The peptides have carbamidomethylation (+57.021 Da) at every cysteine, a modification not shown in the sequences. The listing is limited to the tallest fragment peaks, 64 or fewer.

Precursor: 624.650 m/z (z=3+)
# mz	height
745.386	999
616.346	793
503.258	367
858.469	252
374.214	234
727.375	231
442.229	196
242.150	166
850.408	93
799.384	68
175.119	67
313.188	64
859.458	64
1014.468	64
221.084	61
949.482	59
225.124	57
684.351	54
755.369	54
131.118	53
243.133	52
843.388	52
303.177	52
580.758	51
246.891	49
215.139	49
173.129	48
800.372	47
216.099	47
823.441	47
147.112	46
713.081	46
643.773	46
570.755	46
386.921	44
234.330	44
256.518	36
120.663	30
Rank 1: IQAELEDTNIELEAQR
Est. probability: 0.99
Modifications: none | Calculated monoisotopic mass: 1870.9272 Da | Matched intensity: 79% | Bond coverage: 12 of 15 | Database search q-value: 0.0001 | From protein: Myosin heavy chain, non-muscle isoform X1 (LOC113492215, A0A7E5VAS2) | Precursor neutral mass: 1870.928 Da | Order not shown by the fragments: I1-Q2, L5-E6, T8-N9
Ion assignments:
mz,ion
175.119,y1
215.139,int(EL-28)
216.099,int(TN)
225.124,b2-17
242.150,b2
243.133,int(EL)
303.177,y2
313.188,b3
374.214,y3
442.229,b4
503.258,y4
616.346,y5
684.351,b6
727.375,y6-18
745.386,y6
799.384,b7
858.469,y7
1014.468,b9

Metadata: Species listed for the study: Spodoptera frugiperda and Trichoplusia ni. Digest: trypsin. Where isotope peaks gave a fragment's charge, it was converted to its singly charged m/z.